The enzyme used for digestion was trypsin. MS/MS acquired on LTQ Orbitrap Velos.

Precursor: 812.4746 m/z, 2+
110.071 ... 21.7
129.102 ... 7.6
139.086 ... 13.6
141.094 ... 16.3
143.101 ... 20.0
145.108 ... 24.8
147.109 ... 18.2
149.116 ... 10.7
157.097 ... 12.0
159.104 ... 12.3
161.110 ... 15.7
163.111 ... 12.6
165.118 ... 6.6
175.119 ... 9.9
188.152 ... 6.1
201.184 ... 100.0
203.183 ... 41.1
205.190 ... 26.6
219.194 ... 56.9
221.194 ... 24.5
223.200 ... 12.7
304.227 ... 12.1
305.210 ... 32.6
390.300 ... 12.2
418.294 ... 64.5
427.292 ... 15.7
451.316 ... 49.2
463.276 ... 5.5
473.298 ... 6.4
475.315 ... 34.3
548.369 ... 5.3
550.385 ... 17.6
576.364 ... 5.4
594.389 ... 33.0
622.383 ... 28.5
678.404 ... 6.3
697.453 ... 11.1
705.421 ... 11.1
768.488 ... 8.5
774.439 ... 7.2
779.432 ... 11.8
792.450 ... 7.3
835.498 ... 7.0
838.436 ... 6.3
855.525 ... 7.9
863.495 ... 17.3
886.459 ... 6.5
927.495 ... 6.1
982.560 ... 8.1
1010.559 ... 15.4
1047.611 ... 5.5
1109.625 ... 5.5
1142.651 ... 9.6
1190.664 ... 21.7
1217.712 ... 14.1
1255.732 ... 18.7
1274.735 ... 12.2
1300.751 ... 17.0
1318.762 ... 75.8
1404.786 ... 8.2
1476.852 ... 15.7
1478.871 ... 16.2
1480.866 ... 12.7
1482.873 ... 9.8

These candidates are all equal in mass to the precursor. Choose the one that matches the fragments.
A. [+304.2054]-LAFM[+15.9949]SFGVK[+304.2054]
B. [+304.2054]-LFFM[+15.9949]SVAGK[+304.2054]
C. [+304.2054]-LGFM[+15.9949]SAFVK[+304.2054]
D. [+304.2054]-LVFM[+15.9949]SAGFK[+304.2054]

C
Matching b and y ions: 3 for A, 2 for B, 9 for C and 2 for D.

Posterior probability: 99%
Annotated peaks: 451.316: y1, 550.385: y2, 697.453: y3, 768.488: y4, 855.525: y5, 418.294: b1, 475.315: b2, 622.383: b3, 927.495: b6, 1142.651: y8-CH4SO, 705.421: b4-CH4SO, 792.450: b5-CH4SO, 838.436: b5-H2O, 1010.559: b7-CH4SO, 1109.625: b8-CH4SO, 390.300: a1, 594.389: a3, 305.210: whole tag